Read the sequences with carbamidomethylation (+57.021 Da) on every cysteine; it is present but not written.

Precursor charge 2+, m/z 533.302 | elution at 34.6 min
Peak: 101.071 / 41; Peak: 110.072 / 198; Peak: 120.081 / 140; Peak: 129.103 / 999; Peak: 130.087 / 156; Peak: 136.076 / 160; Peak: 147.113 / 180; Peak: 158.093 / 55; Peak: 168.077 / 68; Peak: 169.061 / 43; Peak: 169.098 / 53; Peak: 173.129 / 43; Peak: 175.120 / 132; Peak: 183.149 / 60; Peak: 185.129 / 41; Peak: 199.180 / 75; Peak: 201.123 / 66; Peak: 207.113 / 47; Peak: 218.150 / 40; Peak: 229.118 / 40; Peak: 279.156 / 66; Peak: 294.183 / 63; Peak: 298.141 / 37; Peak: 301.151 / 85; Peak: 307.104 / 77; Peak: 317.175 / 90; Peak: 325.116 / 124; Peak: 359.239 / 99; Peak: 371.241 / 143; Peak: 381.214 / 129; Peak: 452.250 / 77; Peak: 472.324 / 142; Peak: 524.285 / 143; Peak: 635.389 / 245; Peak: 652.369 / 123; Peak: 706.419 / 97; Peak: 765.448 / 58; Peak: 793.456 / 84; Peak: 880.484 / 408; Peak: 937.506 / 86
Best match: GKDLSLASFK, almost certain, 99%
Molecular formula: C48H80N12O15 | Calculated mass: 1064.5866 Da | Share of listed intensity explained: 49% | Bond coverage: 7 of 9 | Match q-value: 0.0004 | Observed mass: 1064.589 Da
Assignments: y1-H2O 129.10, y8 880.48, y1 147.11, y1-NH3 130.09, immonium F 120.08, y3 381.21, y6 652.37, b3 301.15, y4 452.25, y2 294.18, y7 765.45, b2-NH3 169.10
Probably co-isolated: QGSSAYLALR [z=2] - y1 175.12, y3 359.24, y4 472.32, y5 635.39, y7 793.46, y9 937.51

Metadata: The sample: organism: Treponema pedis; material: cell pellet. Protease for the digest: trypsin. Measurements were performed with Q Exactive as the instrument.